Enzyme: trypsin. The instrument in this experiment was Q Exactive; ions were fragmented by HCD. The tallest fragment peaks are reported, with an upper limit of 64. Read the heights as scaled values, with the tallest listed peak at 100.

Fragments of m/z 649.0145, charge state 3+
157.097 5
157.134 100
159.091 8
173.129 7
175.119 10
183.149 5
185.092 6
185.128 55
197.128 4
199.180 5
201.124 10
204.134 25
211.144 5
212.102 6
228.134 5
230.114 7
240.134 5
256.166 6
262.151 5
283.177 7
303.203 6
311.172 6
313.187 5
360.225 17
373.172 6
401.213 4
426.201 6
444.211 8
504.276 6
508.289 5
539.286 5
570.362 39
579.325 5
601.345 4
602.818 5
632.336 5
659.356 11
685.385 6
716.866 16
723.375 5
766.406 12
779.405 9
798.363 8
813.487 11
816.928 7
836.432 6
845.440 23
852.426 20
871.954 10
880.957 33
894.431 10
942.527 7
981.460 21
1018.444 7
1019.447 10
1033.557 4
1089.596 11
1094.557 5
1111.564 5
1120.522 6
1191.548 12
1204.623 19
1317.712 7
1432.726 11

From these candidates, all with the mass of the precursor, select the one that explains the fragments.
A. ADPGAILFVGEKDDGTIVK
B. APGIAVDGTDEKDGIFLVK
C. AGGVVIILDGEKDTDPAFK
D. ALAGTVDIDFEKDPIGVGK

Option D, ALAGTVDIDFEKDPIGVGK. Compare the matched b and y ions: 0 for A, 0 for B, 0 for C and 21 for D.

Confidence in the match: high, 99%
Annotated peaks: 204.134 = y2+, 303.203 = y3+, 360.225 = y4+, 570.362 = y6+, 685.385 = y7+, 813.487 = y8+, 942.527 = y9+, 1089.596 = y10+, 1204.623 = y11+, 602.818 = y11++, 1317.712 = y12+, 659.356 = y12++, 1432.726 = y13+, 716.866 = y13++, 766.406 = y14++, 816.928 = y15++, 845.440 = y16++, 880.957 = y17++, 185.128 = b2+, 256.166 = b3+, 313.187 = b4+, 836.432 = y16-H2O++, 871.954 = y17-H2O++, 157.134 = a2+, 157.097 = GV internal, 173.129 = TV-CO internal, 183.149 = PI-CO internal, 201.124 = TV internal, 211.144 = PI internal, 212.102 = AGT-H2O internal, 230.114 = AGT internal, 373.172 = EKD internal